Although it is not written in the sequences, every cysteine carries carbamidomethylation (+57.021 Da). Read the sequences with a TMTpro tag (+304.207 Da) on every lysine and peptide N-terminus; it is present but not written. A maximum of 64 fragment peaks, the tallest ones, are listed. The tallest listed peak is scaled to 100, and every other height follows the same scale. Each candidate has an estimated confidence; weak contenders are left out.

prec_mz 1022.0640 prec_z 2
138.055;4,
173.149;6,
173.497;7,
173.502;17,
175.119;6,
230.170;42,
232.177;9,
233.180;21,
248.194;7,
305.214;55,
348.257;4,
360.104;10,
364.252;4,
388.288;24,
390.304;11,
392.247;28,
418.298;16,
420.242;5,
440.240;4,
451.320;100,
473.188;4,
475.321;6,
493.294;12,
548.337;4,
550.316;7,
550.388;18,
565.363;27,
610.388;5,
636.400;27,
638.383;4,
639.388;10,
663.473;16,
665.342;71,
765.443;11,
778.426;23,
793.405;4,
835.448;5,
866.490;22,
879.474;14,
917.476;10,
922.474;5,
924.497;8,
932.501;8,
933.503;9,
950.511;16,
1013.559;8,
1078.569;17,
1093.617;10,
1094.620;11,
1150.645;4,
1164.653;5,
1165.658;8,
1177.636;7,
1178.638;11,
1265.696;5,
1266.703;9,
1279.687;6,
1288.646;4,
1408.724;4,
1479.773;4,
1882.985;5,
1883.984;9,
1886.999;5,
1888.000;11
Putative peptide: STGDITAAGVTEANK
Confidence: near certain, 99%
Next best: none close
Mods: only the fixed ones
Cleavages seen: 13 of 14
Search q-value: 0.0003
Peak labels: 451.320 = y1+ +K, 565.363 = y2+ +N, 636.400 = y3+ +A, 765.443 = y4+ +E, 866.490 = y5+ +T, 1093.617 = y8+ +AGV, 1164.653 = y9+ +A, 1265.696 = y10+ +T, 392.247 = b1+ +S, 493.294 = b2+ +T, 550.316 = b3+ +G, 665.342 = b4+ +D, 778.426 = b5+ +I, 879.474 = b6+ +T, 950.511 = b7+ +A, 1078.569 = b9+ +AG, 1177.636 = b10+ +V, 548.337 = y2-NH3+, 932.501 = b7-H2O+, 364.252 = a1+, 1013.559 = p-NH3++, 305.214 = intact tag, 933.503 = b7-H2O+ M+1, 1094.620 = y8+ M+1

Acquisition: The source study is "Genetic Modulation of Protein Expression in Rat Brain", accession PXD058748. The sample is from Rattus norvegicus. Experimental condition: material: whole brain. Proteins were cut into peptides with trypsin. Instrument: Orbitrap Fusion; fragmentation: HCD.